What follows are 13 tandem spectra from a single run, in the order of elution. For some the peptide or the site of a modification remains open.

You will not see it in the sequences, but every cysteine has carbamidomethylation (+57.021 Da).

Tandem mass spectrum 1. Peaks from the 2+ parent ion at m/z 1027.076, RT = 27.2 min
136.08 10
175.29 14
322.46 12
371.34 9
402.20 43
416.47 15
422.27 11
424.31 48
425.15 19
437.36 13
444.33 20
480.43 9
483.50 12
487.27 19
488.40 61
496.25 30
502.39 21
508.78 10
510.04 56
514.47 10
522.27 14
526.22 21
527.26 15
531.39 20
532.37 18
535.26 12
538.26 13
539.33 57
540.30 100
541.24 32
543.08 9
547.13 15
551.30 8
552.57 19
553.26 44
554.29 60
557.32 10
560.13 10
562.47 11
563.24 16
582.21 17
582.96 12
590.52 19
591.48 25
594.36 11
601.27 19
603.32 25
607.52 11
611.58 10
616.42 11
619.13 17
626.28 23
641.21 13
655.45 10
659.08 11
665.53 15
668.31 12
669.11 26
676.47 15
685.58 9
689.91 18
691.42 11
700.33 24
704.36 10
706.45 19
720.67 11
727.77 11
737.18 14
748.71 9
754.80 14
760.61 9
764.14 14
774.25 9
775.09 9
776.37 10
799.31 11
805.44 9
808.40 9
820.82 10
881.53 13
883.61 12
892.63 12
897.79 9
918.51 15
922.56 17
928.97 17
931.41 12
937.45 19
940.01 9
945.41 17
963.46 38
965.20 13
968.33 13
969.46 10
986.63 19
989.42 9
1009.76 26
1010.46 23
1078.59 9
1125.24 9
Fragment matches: no ion series assigned
Peptide matches: no confident match

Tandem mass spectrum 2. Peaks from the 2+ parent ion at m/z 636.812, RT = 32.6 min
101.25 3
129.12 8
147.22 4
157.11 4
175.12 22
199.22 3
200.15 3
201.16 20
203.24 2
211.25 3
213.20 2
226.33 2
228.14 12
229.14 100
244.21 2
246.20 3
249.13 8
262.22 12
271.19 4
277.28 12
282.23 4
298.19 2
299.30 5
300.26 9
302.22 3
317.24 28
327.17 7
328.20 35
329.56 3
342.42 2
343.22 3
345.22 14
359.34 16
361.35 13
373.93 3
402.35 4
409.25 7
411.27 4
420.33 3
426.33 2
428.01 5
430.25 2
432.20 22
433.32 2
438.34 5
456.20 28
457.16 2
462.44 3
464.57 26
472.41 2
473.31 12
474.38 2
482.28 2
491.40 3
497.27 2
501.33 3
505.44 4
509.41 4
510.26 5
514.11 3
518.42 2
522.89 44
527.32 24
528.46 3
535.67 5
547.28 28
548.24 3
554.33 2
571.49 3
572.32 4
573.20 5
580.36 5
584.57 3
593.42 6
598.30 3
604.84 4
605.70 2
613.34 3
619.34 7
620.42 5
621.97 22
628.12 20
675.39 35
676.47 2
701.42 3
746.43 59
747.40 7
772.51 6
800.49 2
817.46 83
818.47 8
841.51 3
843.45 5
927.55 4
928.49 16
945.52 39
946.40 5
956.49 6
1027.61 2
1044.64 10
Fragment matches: no ion series assigned
Peptide matches: none found

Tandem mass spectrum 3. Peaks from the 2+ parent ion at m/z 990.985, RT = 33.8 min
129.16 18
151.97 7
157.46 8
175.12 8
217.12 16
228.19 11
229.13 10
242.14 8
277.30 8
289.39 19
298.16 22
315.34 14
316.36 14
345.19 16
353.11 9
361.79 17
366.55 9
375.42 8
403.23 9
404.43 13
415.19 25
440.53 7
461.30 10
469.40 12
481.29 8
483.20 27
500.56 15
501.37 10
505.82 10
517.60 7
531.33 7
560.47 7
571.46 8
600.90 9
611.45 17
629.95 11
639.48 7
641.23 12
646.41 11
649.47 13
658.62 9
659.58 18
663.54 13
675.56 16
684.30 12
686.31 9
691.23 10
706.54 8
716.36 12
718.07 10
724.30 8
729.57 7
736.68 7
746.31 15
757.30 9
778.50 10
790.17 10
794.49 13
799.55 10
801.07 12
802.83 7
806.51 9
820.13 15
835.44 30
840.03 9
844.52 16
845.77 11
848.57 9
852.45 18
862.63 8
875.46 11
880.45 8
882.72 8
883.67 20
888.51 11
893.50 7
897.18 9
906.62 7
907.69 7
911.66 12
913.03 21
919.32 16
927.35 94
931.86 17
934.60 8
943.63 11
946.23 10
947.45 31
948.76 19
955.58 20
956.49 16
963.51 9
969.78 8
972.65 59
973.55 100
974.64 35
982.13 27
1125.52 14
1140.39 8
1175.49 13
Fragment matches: no ion series assigned
Peptide matches: none found

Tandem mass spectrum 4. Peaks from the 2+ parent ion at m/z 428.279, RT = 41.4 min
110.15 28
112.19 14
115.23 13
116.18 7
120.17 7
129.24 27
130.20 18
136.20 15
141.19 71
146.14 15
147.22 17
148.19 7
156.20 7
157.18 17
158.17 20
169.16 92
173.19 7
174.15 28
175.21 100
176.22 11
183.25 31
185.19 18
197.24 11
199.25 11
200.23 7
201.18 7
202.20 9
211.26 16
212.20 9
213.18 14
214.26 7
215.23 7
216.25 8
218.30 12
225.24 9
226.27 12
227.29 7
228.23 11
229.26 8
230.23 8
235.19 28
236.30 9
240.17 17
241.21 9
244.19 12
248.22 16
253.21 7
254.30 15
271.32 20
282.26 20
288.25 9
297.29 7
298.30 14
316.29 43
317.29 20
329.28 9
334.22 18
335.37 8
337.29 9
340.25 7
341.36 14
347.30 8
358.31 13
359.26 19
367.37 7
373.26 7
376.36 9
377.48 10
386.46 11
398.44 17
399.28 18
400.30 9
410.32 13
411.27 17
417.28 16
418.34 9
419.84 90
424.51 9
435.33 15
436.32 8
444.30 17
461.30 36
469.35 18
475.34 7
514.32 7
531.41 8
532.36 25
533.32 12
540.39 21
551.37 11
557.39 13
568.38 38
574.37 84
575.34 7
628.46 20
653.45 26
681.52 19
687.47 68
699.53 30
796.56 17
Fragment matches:
175.21: y1+ +R
288.25: y2+ +L
444.30: y4+ +GV
557.39: y5+ +L
628.46: y6+ +A
699.53: y7+ +A
228.23: b2+ +RA
469.35: b5+ +ALG
568.38: b6+ +V
681.52: b7+ +L
157.18: y1-H2O+
158.17: y1-NH3+
211.26: b2-NH3+
282.26: b3-NH3+
551.37: b6-NH3+
129.24: a1+
271.32: a3+ or y2-NH3+
540.39: y5-NH3+ or a6+
Peptide matches:
#1 RAALGVLR [highly likely]
Explained intensity: 23%
Cleavages seen: 7 of 7

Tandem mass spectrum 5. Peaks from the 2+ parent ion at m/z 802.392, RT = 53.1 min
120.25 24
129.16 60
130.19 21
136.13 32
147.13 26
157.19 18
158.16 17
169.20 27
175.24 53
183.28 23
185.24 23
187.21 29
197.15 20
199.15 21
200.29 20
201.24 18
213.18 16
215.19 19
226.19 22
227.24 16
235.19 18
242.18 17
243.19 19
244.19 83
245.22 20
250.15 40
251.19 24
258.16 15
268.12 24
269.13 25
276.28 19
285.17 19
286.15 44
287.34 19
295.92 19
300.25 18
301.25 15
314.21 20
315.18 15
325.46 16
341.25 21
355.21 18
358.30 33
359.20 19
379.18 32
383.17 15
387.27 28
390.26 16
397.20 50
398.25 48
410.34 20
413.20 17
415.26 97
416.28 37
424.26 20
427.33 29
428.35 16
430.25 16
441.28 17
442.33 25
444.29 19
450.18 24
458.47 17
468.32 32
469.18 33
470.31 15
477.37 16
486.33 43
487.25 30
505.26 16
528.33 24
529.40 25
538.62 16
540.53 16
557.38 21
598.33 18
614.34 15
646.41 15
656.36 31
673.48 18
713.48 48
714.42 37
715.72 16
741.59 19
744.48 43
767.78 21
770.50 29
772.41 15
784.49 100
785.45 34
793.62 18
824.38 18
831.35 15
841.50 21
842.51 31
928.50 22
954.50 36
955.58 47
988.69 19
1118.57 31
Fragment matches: no ion series assigned
Peptide matches: unidentified

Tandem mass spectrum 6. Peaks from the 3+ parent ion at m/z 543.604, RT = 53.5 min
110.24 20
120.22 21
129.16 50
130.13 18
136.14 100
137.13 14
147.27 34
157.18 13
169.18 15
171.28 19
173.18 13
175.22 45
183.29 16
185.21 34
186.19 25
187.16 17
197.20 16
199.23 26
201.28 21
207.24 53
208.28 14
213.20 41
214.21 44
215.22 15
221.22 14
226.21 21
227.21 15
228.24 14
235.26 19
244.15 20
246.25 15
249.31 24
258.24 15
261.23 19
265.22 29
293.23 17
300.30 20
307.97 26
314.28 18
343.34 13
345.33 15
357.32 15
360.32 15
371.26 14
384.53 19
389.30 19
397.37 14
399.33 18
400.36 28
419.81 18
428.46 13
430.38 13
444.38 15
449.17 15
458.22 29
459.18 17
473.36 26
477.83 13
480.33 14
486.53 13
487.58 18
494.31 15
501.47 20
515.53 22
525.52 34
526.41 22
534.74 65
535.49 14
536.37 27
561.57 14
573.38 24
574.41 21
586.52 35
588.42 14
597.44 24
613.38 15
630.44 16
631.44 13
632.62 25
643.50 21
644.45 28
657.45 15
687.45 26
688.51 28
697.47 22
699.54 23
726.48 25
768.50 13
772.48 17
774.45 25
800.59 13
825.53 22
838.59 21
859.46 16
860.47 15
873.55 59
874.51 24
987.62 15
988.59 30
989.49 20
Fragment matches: no ion series assigned
Peptide matches: no reliable match

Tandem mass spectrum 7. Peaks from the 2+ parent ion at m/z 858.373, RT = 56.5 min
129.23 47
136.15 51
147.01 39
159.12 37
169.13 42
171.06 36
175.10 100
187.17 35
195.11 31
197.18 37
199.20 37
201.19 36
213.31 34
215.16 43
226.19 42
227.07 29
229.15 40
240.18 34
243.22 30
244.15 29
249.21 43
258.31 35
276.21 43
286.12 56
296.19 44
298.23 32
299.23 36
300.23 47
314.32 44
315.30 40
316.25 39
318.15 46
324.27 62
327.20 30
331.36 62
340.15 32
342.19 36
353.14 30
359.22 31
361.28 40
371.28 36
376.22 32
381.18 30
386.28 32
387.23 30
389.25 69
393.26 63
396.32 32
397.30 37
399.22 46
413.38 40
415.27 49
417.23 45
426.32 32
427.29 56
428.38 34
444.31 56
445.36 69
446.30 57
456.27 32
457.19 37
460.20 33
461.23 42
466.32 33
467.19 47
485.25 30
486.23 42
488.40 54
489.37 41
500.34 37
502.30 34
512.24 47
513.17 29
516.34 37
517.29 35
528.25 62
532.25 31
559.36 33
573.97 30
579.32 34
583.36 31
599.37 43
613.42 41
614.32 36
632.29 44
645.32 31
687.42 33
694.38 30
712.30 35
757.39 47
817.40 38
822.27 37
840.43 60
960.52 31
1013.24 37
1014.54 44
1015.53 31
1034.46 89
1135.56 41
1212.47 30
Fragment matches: no ion series assigned
Peptide matches: no peptide assigned

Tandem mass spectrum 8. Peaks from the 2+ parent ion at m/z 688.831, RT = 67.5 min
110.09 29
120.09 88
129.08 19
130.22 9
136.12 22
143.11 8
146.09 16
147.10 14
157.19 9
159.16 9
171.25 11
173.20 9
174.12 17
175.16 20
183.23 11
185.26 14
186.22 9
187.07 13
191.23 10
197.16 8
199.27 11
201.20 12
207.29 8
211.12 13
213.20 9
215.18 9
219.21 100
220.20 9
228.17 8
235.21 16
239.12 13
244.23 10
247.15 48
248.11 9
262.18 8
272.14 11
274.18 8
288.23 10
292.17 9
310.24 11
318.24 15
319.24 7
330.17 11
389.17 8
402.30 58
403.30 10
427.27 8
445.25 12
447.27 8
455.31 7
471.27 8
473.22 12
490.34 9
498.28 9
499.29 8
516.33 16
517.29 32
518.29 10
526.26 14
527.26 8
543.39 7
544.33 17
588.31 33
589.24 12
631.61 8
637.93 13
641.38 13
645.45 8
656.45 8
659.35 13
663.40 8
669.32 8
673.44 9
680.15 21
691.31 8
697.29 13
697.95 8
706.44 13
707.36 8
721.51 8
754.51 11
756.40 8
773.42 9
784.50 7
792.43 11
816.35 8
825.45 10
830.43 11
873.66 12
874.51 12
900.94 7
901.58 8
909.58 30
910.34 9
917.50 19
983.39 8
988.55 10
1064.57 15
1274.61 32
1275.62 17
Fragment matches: no ion series assigned
Peptide matches: unidentified

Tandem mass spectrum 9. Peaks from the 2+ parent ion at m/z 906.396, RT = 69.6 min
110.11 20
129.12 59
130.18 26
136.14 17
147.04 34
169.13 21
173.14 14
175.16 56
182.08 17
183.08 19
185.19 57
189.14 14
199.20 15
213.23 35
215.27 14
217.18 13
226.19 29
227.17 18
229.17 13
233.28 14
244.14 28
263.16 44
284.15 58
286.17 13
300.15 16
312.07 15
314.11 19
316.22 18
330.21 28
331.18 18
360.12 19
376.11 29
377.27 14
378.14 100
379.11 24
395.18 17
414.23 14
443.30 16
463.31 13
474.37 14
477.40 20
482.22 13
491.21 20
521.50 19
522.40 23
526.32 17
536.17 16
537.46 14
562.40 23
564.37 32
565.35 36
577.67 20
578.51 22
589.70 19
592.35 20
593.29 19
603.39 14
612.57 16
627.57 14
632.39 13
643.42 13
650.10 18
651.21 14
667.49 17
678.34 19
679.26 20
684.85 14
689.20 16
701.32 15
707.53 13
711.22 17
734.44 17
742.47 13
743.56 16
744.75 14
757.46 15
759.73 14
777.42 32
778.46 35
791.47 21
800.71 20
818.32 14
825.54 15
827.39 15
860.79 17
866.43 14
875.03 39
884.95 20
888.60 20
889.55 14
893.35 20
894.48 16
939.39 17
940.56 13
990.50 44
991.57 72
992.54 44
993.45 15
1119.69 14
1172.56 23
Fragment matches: no ion series assigned
Peptide matches: not identified

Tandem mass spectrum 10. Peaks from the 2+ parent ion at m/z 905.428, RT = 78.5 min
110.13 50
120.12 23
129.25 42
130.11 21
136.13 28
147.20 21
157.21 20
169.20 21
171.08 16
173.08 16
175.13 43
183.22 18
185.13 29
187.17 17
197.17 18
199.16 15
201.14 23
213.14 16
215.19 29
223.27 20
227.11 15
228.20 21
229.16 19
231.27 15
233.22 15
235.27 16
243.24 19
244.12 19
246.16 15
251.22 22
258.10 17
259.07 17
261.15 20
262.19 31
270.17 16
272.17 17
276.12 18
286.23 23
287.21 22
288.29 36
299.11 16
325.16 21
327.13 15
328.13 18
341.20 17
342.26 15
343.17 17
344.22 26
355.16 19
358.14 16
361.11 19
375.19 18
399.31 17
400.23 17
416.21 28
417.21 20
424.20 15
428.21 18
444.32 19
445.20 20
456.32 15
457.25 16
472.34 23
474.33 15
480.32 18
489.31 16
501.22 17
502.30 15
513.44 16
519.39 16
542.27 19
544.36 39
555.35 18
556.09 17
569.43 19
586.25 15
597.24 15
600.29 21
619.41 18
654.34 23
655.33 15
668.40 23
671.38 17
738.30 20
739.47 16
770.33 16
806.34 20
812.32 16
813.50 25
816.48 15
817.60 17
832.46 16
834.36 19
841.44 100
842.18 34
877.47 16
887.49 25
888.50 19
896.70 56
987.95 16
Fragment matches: no ion series assigned
Peptide matches: no peptide assigned

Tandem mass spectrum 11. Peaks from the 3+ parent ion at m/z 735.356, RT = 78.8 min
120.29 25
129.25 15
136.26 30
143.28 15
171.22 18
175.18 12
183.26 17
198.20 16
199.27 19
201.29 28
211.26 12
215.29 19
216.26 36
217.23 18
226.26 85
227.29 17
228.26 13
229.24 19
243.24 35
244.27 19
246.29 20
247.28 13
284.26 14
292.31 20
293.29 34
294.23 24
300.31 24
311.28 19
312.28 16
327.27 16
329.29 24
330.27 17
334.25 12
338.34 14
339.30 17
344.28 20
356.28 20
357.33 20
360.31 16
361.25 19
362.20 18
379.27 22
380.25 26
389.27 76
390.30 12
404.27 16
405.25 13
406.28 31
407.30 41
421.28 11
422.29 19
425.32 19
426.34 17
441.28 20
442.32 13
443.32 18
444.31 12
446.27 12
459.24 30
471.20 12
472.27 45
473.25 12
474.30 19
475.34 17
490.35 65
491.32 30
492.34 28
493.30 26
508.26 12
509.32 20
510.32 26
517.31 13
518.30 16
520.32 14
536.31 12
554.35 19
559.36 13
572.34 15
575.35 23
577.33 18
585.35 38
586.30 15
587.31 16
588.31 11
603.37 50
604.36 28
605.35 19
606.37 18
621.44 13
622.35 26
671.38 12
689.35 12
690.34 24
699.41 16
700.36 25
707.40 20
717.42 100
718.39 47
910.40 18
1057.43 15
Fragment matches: no ion series assigned
Peptide matches: unassigned

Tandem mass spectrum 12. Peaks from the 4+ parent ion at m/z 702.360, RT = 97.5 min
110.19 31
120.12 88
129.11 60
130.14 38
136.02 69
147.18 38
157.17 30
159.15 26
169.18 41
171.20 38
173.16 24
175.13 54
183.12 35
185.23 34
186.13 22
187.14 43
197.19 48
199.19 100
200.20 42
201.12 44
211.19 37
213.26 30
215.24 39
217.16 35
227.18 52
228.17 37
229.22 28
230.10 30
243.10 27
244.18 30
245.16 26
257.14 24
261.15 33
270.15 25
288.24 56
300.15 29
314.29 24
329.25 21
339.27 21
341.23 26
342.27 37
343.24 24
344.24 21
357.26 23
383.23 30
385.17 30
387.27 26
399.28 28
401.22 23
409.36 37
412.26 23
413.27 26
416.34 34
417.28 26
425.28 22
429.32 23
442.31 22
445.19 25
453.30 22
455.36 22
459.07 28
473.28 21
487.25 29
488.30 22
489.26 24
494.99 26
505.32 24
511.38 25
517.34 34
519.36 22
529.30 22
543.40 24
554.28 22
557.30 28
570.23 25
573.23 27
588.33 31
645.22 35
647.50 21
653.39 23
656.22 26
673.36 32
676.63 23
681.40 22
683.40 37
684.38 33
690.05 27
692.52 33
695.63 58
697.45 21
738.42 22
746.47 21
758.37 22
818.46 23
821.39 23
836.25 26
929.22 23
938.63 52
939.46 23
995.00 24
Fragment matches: no ion series assigned
Peptide matches: unknown

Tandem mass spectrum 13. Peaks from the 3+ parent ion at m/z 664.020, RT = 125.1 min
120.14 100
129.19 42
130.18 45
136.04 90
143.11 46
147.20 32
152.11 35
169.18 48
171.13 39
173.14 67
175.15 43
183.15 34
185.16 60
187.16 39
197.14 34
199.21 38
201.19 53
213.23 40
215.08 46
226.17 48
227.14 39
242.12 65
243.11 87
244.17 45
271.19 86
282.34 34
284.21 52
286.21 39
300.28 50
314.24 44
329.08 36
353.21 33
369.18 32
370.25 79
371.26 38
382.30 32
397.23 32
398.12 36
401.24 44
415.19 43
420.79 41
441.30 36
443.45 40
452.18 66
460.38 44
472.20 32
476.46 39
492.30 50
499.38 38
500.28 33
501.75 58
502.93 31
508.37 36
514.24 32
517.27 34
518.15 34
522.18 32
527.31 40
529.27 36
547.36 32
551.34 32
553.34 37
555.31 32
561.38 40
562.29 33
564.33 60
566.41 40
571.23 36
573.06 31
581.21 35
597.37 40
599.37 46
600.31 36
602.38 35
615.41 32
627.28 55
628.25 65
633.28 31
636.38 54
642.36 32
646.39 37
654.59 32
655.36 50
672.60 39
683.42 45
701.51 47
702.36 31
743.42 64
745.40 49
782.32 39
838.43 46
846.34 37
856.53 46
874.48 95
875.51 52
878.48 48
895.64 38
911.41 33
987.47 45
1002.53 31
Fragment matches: no ion series assigned
Peptide matches: unidentified

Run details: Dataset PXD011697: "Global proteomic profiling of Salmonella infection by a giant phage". organism=Salmonella phage SPN3US. Recorded for this sample: material: cells; medium: M9CA medium with glucose. The digest was prepared with trypsin. The data come from Orbitrap Fusion Lumos. Fragment masses are of low resolution, good to about 0.5 m/z.